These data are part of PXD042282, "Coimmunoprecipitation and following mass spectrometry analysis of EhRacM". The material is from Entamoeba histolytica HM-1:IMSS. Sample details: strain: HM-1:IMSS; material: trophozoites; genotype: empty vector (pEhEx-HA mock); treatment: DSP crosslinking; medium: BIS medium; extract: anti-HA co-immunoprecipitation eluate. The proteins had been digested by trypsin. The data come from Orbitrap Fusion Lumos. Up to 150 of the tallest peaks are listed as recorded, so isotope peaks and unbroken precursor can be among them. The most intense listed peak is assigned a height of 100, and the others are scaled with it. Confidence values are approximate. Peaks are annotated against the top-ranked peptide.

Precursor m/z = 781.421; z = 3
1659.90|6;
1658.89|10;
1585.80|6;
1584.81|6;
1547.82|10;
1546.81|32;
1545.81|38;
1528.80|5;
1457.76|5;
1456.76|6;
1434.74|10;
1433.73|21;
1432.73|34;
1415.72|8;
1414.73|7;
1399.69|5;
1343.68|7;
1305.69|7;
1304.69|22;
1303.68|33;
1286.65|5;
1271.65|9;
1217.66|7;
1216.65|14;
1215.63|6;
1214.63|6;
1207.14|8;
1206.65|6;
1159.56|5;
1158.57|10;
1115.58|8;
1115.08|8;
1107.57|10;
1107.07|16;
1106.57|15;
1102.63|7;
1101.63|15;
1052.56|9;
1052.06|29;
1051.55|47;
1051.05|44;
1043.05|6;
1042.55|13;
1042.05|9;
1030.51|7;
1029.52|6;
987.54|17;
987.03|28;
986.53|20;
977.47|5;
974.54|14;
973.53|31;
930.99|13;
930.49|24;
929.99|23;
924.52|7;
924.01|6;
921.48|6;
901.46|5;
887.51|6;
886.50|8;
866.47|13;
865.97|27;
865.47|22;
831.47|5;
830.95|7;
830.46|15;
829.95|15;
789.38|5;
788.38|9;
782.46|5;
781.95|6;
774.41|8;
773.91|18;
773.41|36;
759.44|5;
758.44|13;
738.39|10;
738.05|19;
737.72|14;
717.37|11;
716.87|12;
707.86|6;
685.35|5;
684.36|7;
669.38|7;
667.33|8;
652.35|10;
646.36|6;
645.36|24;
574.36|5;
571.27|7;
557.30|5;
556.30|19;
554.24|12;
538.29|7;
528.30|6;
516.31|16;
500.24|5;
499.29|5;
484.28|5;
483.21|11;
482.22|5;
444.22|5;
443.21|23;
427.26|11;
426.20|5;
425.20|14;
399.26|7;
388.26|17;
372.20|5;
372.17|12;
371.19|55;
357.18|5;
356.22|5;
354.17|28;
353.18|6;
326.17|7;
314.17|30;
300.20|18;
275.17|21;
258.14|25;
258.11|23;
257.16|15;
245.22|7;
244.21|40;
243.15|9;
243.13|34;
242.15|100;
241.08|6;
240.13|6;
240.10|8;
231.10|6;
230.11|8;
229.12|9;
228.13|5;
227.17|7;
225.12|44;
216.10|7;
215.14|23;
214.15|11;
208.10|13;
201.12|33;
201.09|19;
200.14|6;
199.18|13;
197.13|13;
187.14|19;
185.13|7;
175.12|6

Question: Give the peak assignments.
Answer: 242.15 (b2), 371.19 (b3), 1051.55 (y18++ iso1), 1051.05 (y18++), 225.12 (b2-NH3), 1545.81 (y13), 773.41 (y13++), 1432.73 (y12), 243.13 (internal-EL), 1303.68 (y11), 1546.81 (y13 iso1), 973.53 (y8), 314.17 (internal-LEA), 1052.06 (y18++ iso2), 354.17 (b3-NH3), 987.03 (y17++ iso1), 865.97 (y15++ iso1), 258.14 (y2-NH3), 645.36 (y5), 930.49 (y16++ iso1), 443.21 (internal-ELEA), 929.99 (y16++), 258.11 (internal-QE), 215.14 (internal-EL-CO), 865.47 (y15++), 1304.69 (y11 iso1), 1433.73 (y12 iso1), 275.17 (y2), 986.53 (y17++), 201.09 (internal-EA), 773.91 (y13++ iso1), 388.26 (y3), 987.54 (y17++ iso2), 1107.07 (y19-NH3++ iso1), 516.31 (y4), 1101.63 (y9), 829.95 (y14++), 257.16 (y2-H2O), 830.46 (y14++ iso1), 1106.57 (y19-NH3++), 1216.65 (y10), 974.54 (y8 iso1), 930.99 (y16++ iso2), 866.47 (y15++ iso2), 758.44 (y6), 199.18 (internal-IL-CO), 1042.55 (y18-NH3++), 716.87 (y12++), 214.15 (a2), 427.26 (internal-LEAI), 717.37 (y12++ iso1), 1107.57 (y19-NH3++ iso2), 652.35 (y11++), 1658.89 (y14), 1434.74 (y12 iso2), 1547.82 (y13 iso2), 243.15 (b2 iso1), 1042.05 (y18-H2O++), 1052.56 (y18++ iso3), 240.10 (internal-QE-H2O), 886.50 (y7), 774.41 (y13++ iso2), 230.11 (internal-QE-CO), 1115.58 (y19++ iso1), 1115.08 (y19++), 667.33 (b6-NH3), 1102.63 (y9 iso1), 830.95 (y14++ iso2), 227.17 (internal-IL), 216.10 (internal-SQ), 684.36 (b6), 1217.66 (y10 iso1), 185.13 (internal-AI), 1305.69 (y11 iso2), 1414.73 (y12-H2O), 707.86 (y12-H2O++), 1043.05 (y18-NH3++ iso1), 646.36 (y5 iso1), 353.18 (b3-H2O), 921.48 (y16-NH3++), 1584.81 (b14), 1456.76 (b13), 887.51 (y7 iso1), 1659.90 (y14 iso1), 484.28 (b4), 1286.65 (y11-NH3), 444.22 (internal-ELEA iso1), 759.44 (y6 iso1), 499.29 (y4-NH3), 500.24 (internal-QELE), 372.20 (b3 iso1), 356.22 (internal-ILE), 1457.76 (b13 iso1)

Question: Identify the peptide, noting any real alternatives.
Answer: IQELEAILESDKSQIEQLQK
Match confidence: 99%

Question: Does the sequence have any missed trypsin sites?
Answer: The count is 1, after K12.

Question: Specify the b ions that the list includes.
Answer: b2, b3, b4, b6, b13 and b14.

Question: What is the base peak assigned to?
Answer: The peak at m/z 242.15 is the ion b2, which here means the first 2 residues (IQ), charge 1+.